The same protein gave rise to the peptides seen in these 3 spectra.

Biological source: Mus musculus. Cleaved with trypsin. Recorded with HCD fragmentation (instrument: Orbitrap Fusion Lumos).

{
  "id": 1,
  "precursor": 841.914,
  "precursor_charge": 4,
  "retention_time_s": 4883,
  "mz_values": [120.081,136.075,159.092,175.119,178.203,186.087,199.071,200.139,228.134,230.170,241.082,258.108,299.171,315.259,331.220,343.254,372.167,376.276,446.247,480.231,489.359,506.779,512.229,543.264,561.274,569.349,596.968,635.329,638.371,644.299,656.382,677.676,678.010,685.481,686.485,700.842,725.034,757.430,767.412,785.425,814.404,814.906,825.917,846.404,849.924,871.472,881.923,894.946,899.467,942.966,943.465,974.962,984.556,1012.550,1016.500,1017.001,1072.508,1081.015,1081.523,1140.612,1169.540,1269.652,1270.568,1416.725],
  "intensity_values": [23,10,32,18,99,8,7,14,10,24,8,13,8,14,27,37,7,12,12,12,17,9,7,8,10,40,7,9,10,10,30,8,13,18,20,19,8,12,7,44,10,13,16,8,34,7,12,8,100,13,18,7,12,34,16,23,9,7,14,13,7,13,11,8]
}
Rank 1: (tmt)-LPESENLQEFWANLIGGVDM(ox)VTDDDRR
Match confidence: very strong
Peak identities: immonium F (120.081); immonium W (159.092); y1 (175.119); internal AN (186.087); internal NL-CO (200.139); internal NL (228.134); tag ion (230.170); internal QE (258.108); internal ANL (299.171); a1 (315.259); y2 (331.220); b1 (343.254); internal WAN (372.167); y3 (446.247); y8-CH4SO++ (480.231); y8++ (512.229); y4-H2O (543.264); y4 (561.274); b3 (569.349); b4-H2O (638.371); b4 (656.382); a5 (757.430); b5-H2O (767.412); b5 (785.425); y15-CH4SO++ (814.404); y15-CH4SO++ 13C (814.906); parent-CH4SO++++ (825.917); y15++ (846.404); y16-CH4SO++ (849.924); a6 (871.472); y16++ (881.923); b6 (899.467); y17-CH4SO++ (942.966); y17-CH4SO++ 13C (943.465); y17++ (974.962); a7 (984.556); b7 (1012.550); b8 (1140.612); b9 (1269.652); b10 (1416.725)

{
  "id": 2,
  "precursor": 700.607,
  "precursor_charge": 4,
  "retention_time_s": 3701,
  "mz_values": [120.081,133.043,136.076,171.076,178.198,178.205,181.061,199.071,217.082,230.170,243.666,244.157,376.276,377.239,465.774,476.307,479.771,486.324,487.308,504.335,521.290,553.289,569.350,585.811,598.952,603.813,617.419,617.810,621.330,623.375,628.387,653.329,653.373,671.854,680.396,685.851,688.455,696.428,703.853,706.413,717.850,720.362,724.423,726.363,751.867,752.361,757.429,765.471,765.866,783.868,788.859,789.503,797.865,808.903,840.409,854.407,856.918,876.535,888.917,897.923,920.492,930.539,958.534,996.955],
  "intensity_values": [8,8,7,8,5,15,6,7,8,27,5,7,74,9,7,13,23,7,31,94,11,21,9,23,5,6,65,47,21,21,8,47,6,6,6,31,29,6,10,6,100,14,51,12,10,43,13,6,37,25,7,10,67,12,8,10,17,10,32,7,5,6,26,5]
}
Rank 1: (tmt)-FVFTPHM(ox)EAEC(cam)LSESTALQK(tmt)
Match confidence: very strong
Peak identities: immonium F (120.081); immonium C(cam) (133.043); internal SE-H2O (199.071); internal SE (217.082); tag ion (230.170); y2-NH3++ (244.157); y1 (376.276); b1 (377.239); b2 (476.307); b6++ (479.771); y2-H2O (486.324); y2-NH3 (487.308); y2 (504.335); b7++ (553.289); y3 (617.419); b8++ (617.810); b3 (623.375); b9++ (653.329); y4 (688.455); a4 (696.428); b4-H2O (706.413); b10++ (717.850); b4 (724.423); b11-H2O++ (788.859); y5 (789.503); b11++ (797.865); b12++ (854.407); y6 (876.535); b13-H2O++ (888.917); b13++ (897.923); a6 (930.539); b6 (958.534); b15-H2O++ (996.955)

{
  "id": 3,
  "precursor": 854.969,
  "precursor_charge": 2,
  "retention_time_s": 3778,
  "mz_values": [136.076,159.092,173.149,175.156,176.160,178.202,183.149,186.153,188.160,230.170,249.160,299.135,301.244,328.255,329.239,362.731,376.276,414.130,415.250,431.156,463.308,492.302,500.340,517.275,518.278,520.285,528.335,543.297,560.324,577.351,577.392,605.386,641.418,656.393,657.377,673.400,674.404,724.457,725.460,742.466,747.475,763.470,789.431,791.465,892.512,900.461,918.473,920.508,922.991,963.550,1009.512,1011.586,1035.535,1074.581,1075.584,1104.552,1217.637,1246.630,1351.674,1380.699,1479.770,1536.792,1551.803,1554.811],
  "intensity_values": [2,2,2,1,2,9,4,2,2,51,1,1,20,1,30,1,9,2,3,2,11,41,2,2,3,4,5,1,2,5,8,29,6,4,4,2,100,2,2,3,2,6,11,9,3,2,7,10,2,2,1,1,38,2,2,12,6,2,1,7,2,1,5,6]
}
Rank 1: (tmt)-VYLWEDPNSK(tmt)
Match confidence: very strong
Peak identities: immonium Y (136.076); immonium W (159.092); tag ion (230.170); internal PNS (299.135); a1 (301.244); b1 (329.239); y1 (376.276); internal WED (431.156); y2 (463.308); b2 (492.302); y3-NH3 (560.324); y3 (577.351); a3 (577.392); b3 (605.386); y4-H2O (656.393); y4-NH3 (657.377); y4 (674.404); a4 (763.470); y5 (789.431); b4 (791.465); a5 (892.512); y6-H2O (900.461); y6 (918.473); b5 (920.508); b6 (1035.535); y7 (1104.552); y8 (1217.637); b8 (1246.630); y9 (1380.699)

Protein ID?
Fatty acid synthase (Fasn, P19096).